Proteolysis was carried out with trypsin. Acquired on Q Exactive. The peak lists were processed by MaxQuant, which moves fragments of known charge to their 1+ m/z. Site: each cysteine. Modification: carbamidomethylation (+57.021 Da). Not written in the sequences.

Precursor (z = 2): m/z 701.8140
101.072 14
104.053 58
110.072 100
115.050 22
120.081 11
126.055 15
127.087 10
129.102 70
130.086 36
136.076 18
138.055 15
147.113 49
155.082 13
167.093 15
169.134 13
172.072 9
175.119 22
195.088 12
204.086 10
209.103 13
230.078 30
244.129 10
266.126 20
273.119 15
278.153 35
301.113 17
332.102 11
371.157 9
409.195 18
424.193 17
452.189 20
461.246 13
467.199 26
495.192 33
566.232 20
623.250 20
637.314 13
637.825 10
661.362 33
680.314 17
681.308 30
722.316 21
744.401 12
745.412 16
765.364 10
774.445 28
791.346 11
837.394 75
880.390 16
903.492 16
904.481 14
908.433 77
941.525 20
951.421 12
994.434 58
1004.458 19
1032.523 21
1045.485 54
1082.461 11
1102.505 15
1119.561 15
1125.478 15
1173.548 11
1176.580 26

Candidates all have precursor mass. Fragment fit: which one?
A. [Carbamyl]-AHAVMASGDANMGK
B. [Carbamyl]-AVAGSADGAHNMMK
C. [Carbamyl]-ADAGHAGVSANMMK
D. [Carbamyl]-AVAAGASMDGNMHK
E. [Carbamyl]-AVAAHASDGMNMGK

Answer: C ([Carbamyl]-ADAGHAGVSANMMK). Count the b and y ions that match: 2 for A, 8 for B, 19 for C, 2 for D and 2 for E.

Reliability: probable, 85%
Identified fragments:
m/z 147.113: y1
m/z 278.153: y2
m/z 409.195: y3
m/z 681.308: y6
m/z 837.394: y8
m/z 908.433: y9
m/z 1045.485: y10
m/z 1102.505: y11
m/z 1173.548: y12
m/z 115.050: b1
m/z 230.078: b2
m/z 301.113: b3
m/z 495.192: b5
m/z 566.232: b6
m/z 623.250: b7
m/z 722.316: b8
m/z 880.390: b10
m/z 994.434: b11
m/z 1125.478: b12
m/z 129.102: y1-H2O
m/z 130.086: y1-NH3
m/z 791.346: b9-H2O
m/z 273.119: a3
m/z 467.199: a5
m/z 167.093: int. GH-CO
m/z 195.088: int. GH
m/z 209.103: int. HA
m/z 244.129: int. GVS
m/z 266.126: int. AGH
m/z 104.053: imm. M
m/z 110.072: imm. H